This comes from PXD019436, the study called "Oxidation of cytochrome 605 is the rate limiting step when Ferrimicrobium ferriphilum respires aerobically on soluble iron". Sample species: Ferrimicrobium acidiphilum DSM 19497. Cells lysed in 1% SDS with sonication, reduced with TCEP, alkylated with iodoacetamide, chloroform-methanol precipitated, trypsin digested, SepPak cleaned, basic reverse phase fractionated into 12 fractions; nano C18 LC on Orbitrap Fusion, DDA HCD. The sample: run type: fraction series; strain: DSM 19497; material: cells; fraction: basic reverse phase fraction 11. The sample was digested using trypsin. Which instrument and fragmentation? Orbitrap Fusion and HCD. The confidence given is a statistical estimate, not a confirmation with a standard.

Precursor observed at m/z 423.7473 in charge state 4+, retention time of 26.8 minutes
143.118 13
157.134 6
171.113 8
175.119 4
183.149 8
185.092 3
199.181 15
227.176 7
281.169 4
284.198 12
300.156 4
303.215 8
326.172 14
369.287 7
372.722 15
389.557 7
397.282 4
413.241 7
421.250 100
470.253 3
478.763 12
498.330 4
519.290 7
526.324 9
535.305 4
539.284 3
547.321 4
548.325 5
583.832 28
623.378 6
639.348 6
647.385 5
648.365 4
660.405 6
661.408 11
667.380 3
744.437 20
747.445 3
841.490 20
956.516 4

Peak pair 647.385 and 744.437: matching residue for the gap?
Difference 97.052, in line with proline (P) (residue mass 97.053).

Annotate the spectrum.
{"internal-LG-28": 143.118, "internal-LG": 171.113, "y1": 175.119, "a2": 199.181, "b2": 227.176, "y7^3": 281.169, "b3": 284.198, "internal-GLE": 300.156, "y2": 303.215, "internal-PID": 326.172, "a4": 369.287, "y6^2": 372.722, "y10^3": 389.557, "b4": 397.282, "internal-LGLE": 413.241, "y7^2": 421.250, "y8-17^2": 470.253, "y8^2": 478.763, "a5": 498.330, "y4": 519.290, "b5": 526.324, "y9^2": 535.305, "internal-PPKSE": 539.284, "y10^2": 583.832, "b6": 623.378, "y11-18^2": 639.348, "y5": 647.385, "internal-PPKSEK": 667.380, "y6": 744.437, "y7": 841.490, "y8": 956.516}

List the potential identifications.
LLGLEPIDPPKSEKR (prob. 0.99)

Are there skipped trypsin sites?
It contains 2, located after K11 and K14.

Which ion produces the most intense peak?
Peak at m/z 421.250, assigned y7^2: the last 7 residues (PPKSEKR), charge 2+.

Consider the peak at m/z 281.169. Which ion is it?
The ion at m/z 281.169 is y7^3, corresponding to the last 7 residues (PPKSEKR), charge 3+.